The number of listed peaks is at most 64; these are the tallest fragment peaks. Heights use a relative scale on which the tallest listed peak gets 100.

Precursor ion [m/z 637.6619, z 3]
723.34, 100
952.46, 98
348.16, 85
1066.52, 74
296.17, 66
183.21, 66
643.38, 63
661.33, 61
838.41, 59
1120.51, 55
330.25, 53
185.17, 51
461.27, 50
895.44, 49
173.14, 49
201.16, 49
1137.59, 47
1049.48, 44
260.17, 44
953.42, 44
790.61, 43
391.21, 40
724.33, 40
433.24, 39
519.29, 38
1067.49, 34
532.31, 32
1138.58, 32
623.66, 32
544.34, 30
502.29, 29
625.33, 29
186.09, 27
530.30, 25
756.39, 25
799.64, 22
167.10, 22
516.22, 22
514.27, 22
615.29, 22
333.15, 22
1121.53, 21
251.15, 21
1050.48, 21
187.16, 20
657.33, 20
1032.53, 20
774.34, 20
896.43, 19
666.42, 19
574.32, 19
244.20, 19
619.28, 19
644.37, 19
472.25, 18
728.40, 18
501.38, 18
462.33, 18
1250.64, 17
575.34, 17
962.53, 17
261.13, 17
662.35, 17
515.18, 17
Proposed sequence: VTLPSYLANGGDGFQMIK
ID confidence: very strong, 99%
Monoisotopic mass: 1909.9608 Da; Precursor mass error: +1.6 ppm; Intensity explained: 53%; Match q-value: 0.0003; Protein: 5'-nucleotidase (Nt5e, Q61503); Protein's organism: Mus musculus; Neutral mass: 1909.964 Da; Residues the ladder does not order: V1-T2, P4-Y6, I17-K18
Explained peaks:
260.17 → y_2
391.21 → y_3
519.29 → y_4
666.42 → y_5
723.34 → y_6
838.41 → y_7
895.44 → y_8
952.46 → y_9
1066.52 → y_10
1137.59 → y_11
1250.64 → y_12
799.64 → y_15++
201.16 → b_2
661.33 → b_6
774.34 → b_7
623.66 → b_13++
502.29 → y_4-NH3
296.17 → b_3-H2O
643.38 → b_6-H2O
756.39 → b_7-H2O
173.14 → a_2
644.37 → b_6-H2O isotope
662.35 → b_6 isotope
724.33 → y_6 isotope
896.43 → y_8 isotope
953.42 → y_9 isotope
1067.49 → y_10 isotope
1138.58 → y_11 isotope

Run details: Sample origin: Mus musculus. The sample: material: pancreatic cancer cells; genotype: wild type (parental); extract: cell surface biotinylation enrichment. The proteins underwent trypsin digestion. These are HCD spectra acquired on Orbitrap Fusion Lumos. Fragments were measured at unit resolution, so match them within 0.5 m/z.